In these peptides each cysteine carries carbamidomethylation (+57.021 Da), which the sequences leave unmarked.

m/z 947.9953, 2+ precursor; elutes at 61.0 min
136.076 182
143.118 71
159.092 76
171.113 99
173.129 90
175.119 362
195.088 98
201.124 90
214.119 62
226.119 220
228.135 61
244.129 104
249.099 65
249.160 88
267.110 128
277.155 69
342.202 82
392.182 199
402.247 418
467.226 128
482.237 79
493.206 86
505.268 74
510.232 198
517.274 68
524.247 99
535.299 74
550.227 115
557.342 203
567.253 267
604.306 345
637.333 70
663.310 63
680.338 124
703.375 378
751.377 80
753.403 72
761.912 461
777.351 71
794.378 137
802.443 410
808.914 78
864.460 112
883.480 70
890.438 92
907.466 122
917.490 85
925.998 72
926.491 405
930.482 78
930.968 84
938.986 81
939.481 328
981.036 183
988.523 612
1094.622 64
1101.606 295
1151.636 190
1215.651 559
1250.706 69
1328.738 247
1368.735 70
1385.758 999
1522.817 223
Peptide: [+43.0058]-SIEHGLNLWVVSDNLR
Estimated confidence: fairly confident
Modifications: carbamylation on the N-terminus
Calculated monoisotopic mass: 1893.9697 Da
Share of listed intensity explained: 71%
Species: Candidatus Nitrospira
Stretches of unproven order: S1-I2, N14-L15
Peak assignments:
* 143.118 = internal GL-CO
* 159.092 = Imm-W
* 171.113 = internal GL
* 175.119 = y1
* 195.088 = internal HG
* 226.119 = b2-H2O
* 228.135 = internal LN
* 244.129 = b2
* 249.099 = internal EH-H2O
* 267.110 = internal EH
* 402.247 = y3
* 482.237 = a4
* 510.232 = b4
* 517.274 = y4
* 567.253 = b5
* 604.306 = y5
* 637.333 = b11-H2O++
* 680.338 = b6
* 703.375 = y6
* 753.403 = y13-NH3++
* 761.912 = y13++
* 777.351 = b7-NH3
* 794.378 = b7
* 802.443 = y7
* 890.438 = b8-NH3
* 907.466 = b8
* 938.986 = precursor-H2O++
* 939.481 = precursor-NH3++
* 988.523 = y8
* 1101.606 = y9
* 1215.651 = y10
* 1328.738 = y11
* 1368.735 = y12-NH3
* 1385.758 = y12
* 1522.817 = y13

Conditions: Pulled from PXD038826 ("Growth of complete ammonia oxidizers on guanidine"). The specimen is from Candidatus Nitrospira inopinata. Digestion was done with trypsin. The measurements used Q Exactive HF as the mass spectrometer and HCD for fragmentation.